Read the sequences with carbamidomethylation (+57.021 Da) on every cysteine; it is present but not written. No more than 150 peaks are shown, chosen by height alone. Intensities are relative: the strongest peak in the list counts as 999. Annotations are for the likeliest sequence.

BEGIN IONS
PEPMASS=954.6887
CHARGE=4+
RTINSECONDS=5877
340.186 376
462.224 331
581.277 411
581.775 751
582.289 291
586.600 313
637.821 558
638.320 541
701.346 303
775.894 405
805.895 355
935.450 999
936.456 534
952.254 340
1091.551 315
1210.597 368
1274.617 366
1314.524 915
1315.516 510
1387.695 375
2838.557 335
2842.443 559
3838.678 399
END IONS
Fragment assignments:
y4: 462.224
y10: 1314.524
b5: 701.346
b7: 935.450
b9++: 581.277
b10: 1274.617
b10++: 637.821
b11: 1387.695
b12++: 775.894
internal PEL: 340.186
b10++ isotope: 638.320
b7 isotope: 936.456
y10 isotope: 1315.516
Rank 1: RHPYFYAPELLYYANK(ac)YNGVFQECCQAEDK
Confidence: very likely, 90%
Mods: acetylation on K16 | Elemental formula: C174H243N43O51S2 | Monoisotopic mass: 3814.7185 Da | Intensity explained: 62% | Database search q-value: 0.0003 | Observed mass: 3814.726 Da

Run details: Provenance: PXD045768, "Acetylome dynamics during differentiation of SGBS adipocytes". This sample is of Homo sapiens origin. Sample details: strain: SGBS; material: differentiating adipocytes (cells); treatment: adipogenic differentiation; extract: acetyl-lysine immunoaffinity enriched peptides. Protease used: trypsin. The mass spectrometer was Q Exactive HF.